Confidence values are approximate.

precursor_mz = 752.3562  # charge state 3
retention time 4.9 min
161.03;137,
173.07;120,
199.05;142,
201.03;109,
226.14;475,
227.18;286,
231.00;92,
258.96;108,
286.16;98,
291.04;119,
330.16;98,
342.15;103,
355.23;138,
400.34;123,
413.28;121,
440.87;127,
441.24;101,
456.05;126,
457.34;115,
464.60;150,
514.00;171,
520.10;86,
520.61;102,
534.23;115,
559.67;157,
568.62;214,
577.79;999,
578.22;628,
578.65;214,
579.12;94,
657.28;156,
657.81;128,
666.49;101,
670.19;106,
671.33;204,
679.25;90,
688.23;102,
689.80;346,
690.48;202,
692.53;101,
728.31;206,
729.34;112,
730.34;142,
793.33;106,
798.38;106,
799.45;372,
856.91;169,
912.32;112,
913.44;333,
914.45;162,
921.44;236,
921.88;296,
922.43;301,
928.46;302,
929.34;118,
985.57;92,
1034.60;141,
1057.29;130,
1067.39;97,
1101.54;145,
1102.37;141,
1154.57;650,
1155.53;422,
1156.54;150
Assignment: STPKEETVNDPEEAGHRSGSK (confident, 99%)
Mods: none
Chemical formula: C91H147N29O38
Calculated mass: 2254.0462 Da
Backbone bonds with an ion: 12 of 20
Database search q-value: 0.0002
Organism: Homo sapiens
Measured neutral mass: 2254.047 Da
Residues whose order the peaks leave open: S1-T2, E6-V8, N9-D10, P11-E12, R17-S18, G19-K21
Peak annotations: 161.03 (a2) | 286.16 (b3) | 291.04 (y3) | 400.34 (y8++) | 534.23 (y5) | 577.79 (y11++) | 671.33 (y6) | 689.80 (y19+++) | 692.53 (y13++) | 728.31 (y7) | 729.34 (y7 isotope) | 793.33 (b15++) | 799.45 (y8) | 856.91 (y16++) | 921.88 (y17++) | 928.46 (y9) | 929.34 (y9 isotope) | 985.57 (y18++) | 1101.54 (b10) | 1154.57 (y11) | 1155.53 (y11 isotope)

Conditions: The sample comes from Homo sapiens. Sample conditions: strain: U2OS; material: cell lysate immunoprecipitate; treatment: neocarzinostatin; time: 2 h; antibody: S2P-RNAPII; extract: immunoprecipitation, on-bead digestion. Proteins were cut into peptides with trypsin. How were the spectra acquired? On Orbitrap Fusion Lumos, using HCD. Expect fragment mass errors of up to 0.5 m/z.